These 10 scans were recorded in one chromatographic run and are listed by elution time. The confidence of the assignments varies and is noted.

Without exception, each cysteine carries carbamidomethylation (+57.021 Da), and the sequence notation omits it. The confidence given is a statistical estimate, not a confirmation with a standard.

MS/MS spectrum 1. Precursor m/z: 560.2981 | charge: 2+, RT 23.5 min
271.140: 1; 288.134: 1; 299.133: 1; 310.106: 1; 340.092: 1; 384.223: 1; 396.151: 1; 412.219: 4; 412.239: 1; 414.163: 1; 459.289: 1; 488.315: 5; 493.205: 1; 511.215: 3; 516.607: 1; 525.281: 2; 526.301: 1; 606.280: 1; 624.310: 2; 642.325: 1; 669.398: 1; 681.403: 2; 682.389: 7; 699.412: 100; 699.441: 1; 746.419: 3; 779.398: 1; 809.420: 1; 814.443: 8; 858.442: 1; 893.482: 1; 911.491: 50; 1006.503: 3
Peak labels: 488.315 = y(4) | 699.412 = y(6) | 814.443 = y(7) | 911.491 = y(8) | 681.403 = y(6)-H2O | 682.389 = y(6)-NH3 | 893.482 = y(8)-H2O | 299.133 = int. PNS | 412.219 = int. PNSL | 414.163 = int. DPNS | 511.215 = int. PDPNS
What it could be:
1) AHPDPNSLIR [90%]
Protein: Complement C1q subcomponent subunit C (c1qc, A0A5Q2UA66)

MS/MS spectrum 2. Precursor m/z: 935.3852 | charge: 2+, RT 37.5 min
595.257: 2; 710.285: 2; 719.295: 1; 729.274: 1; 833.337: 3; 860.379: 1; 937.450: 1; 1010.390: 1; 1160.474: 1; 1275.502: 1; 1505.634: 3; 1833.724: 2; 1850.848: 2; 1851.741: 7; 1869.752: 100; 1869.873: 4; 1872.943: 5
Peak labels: 595.257 = y(5) | 710.285 = y(6) | 1010.390 = y(9) | 1505.634 = y(14) | 833.337 = y(15)^2+ | 1160.474 = b(11) | 1275.502 = b(12) | 729.274 = b(7)-H2O | 1869.752 = parent
What it could be:
1) GFCTGSHINADDGMEMK [90%]

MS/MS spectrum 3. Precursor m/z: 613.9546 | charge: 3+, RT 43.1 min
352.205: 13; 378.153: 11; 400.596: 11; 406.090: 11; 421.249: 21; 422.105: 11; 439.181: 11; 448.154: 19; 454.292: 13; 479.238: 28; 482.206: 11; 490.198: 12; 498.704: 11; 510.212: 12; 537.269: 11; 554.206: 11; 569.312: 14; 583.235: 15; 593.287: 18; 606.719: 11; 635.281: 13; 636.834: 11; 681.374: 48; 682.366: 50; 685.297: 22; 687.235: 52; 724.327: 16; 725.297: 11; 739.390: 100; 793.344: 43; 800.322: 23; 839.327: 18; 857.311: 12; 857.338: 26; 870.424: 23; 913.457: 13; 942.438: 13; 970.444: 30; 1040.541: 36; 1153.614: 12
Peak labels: 682.366 = y(6) | 739.390 = y(7) | 870.424 = y(8) | 1040.541 = y(10) | 1153.614 = y(11) | 687.235 = b(6) | 800.322 = b(7) | 857.338 = b(8) | 793.344 = b(8)-CH4SO | 839.327 = b(8)-H2O | 479.238 = int. PMIH
What it could be:
1) SADM[Oxidation]EHLGIMGPMIHGK [90%]

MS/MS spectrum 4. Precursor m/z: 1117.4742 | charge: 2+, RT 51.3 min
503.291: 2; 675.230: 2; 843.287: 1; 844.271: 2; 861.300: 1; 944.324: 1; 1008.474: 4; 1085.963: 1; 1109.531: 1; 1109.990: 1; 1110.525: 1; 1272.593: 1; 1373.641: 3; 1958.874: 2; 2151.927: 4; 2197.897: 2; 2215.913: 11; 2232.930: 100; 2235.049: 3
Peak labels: 503.291 = y(5) | 1008.474 = y(10) | 1109.531 = y(11) | 1272.593 = y(12) | 1373.641 = y(13) | 1958.874 = y(19) | 675.230 = b(6) | 861.300 = b(8) | 843.287 = b(8)-H2O | 844.271 = b(8)-NH3 | 944.324 = b(9)-H2O | 1110.525 = y(11) isotope
What it could be:
1) DCLDGNGETYTGDM[Oxidation]SVTLGGR [90%]

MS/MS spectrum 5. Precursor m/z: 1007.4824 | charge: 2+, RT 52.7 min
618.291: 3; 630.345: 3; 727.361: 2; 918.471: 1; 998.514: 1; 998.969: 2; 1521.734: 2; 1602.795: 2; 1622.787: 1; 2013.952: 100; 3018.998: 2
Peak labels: 618.291 = y(5) | 918.471 = y(8) | 1521.734 = y(14) | 1622.787 = y(15) | 998.969 = parent-NH3^2+ | 2013.952 = parent
What it could be:
1) YEVTGNLFGDTAKPVCDK [60%]

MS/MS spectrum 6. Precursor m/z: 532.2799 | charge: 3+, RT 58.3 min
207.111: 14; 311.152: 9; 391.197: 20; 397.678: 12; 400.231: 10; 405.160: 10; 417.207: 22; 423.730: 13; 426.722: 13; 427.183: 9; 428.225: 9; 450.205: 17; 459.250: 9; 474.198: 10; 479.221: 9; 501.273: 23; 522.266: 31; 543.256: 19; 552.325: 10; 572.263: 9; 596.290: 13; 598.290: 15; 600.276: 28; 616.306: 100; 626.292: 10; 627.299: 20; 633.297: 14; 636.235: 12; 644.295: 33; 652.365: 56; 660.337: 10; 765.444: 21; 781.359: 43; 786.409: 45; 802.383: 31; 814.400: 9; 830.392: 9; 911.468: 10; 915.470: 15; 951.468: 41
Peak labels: 652.365 = y(6) | 765.444 = y(7) | 543.256 = b(5) | 644.295 = b(6) | 830.392 = b(7) | 626.292 = b(6)-H2O | 616.306 = a(6) | 802.383 = a(7)
What it could be:
1) DRPSSTWLTAYVAK [90%]

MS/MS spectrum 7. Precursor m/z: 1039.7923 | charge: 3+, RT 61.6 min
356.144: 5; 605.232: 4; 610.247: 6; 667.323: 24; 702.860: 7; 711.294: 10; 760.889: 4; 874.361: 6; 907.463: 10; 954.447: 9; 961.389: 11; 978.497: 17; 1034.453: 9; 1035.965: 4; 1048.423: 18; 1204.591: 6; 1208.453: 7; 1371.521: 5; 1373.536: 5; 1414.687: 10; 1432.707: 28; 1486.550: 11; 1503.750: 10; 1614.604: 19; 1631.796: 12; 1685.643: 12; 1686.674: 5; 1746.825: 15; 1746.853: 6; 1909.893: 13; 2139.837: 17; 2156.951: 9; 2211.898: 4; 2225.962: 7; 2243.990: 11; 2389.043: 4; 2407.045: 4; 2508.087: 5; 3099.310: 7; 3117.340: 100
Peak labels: 610.247 = y(5) | 711.294 = y(6) | 874.361 = y(7) | 961.389 = y(8) | 1048.423 = y(9) | 1208.453 = y(10) | 1371.521 = y(11) | 1486.550 = y(12) | 1614.604 = y(13) | 1685.643 = y(14) | 2139.837 = y(18) | 907.463 = b(8) | 978.497 = b(9) | 1204.591 = b(11) | 667.323 = b(12)^2+ | 1432.707 = b(13) | 1503.750 = b(14) | 1631.796 = b(15) | 1746.825 = b(16) | 1909.893 = b(17) | 2156.951 = b(19) | 2243.990 = b(20) | 2407.045 = b(21) | 2508.087 = b(22) | 1414.687 = b(13)-H2O | 2225.962 = b(20)-H2O | 2389.043 = b(21)-H2O | 3117.340 = parent | 356.144 = int. PEE
What it could be:
1) GETQLHIQAPEEVAQDYCSSYTDCSTK [99%]

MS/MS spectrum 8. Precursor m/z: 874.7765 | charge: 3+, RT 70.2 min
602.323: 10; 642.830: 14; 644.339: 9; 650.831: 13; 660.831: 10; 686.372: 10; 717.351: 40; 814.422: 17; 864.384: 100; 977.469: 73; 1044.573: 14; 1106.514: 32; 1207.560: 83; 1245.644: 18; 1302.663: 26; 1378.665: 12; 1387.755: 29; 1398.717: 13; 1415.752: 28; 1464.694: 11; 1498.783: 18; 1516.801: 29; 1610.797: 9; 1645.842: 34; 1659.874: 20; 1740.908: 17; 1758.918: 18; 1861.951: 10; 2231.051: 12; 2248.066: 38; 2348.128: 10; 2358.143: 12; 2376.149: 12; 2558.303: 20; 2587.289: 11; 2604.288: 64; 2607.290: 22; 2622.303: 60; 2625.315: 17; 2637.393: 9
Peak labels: 602.323 = y(5) | 717.351 = y(6) | 864.384 = y(7) | 977.469 = y(8) | 1106.514 = y(9) | 1207.560 = y(10) | 660.831 = y(11)^2+ | 1464.694 = y(13) | 2248.066 = y(21) | 2376.149 = y(22) | 644.339 = b(6) | 1044.573 = b(10) | 1245.644 = b(12) | 1302.663 = b(13) | 1415.752 = b(14) | 1516.801 = b(15) | 1645.842 = b(16) | 1758.918 = b(17) | 2231.051 = y(21)-NH3 | 2358.143 = y(22)-H2O | 642.830 = b(13)-H2O^2+ | 1398.717 = b(14)-NH3 | 1498.783 = b(15)-H2O | 814.422 = b(16)-H2O^2+ | 1740.908 = b(17)-H2O | 1387.755 = a(14) | 2622.303 = parent
What it could be:
1) FVKPGDSVTLNSGLTEIM[Oxidation]DNDVVR [99%]

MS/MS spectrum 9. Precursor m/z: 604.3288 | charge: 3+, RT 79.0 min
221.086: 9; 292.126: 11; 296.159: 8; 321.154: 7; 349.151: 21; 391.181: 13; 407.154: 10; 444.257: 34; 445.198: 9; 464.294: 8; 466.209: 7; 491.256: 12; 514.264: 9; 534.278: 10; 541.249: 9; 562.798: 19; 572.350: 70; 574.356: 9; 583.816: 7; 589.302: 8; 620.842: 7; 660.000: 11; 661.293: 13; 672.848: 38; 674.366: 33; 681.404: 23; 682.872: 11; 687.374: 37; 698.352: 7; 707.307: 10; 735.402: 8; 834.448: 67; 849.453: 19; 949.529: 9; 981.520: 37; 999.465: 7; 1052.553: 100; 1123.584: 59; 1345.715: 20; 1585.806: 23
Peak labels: 444.257 = y(4) | 572.350 = y(5) | 687.374 = y(6) | 834.448 = y(7) | 981.520 = y(8) | 491.256 = y(8)^2+ | 1052.553 = y(9) | 1123.584 = y(10) | 682.872 = y(12)^2+ | 849.453 = y(15)^2+ | 674.366 = y(12)-NH3^2+ | 292.126 = int. YQ | 349.151 = int. GYQ
What it could be:
1) LLGYQLAAFFDKPTAR [99%]

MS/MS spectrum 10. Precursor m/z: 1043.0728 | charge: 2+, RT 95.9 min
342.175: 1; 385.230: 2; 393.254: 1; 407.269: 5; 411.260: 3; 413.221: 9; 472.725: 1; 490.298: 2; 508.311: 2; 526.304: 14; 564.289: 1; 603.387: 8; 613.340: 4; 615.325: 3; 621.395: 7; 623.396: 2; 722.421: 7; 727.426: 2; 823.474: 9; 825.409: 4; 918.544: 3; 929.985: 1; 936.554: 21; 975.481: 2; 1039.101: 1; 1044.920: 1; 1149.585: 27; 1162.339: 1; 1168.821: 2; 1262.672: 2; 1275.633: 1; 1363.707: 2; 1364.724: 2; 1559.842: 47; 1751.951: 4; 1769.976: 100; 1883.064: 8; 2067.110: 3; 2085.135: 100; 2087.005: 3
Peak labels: 407.269 = y(3) | 1559.842 = y(14) | 1769.976 = y(16) | 1883.064 = y(17) | 413.221 = b(4) | 526.304 = b(5) | 385.230 = a(4) | 2085.135 = parent
What it could be:
1) MAIPLPQEGLSNALDKLFK [90%]

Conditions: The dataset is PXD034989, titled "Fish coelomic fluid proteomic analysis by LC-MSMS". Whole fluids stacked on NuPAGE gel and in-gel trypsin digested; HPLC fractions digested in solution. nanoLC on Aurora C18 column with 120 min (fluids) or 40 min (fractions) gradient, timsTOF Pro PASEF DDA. For digestion, trypsin was used. Data acquired on timsTOF Pro.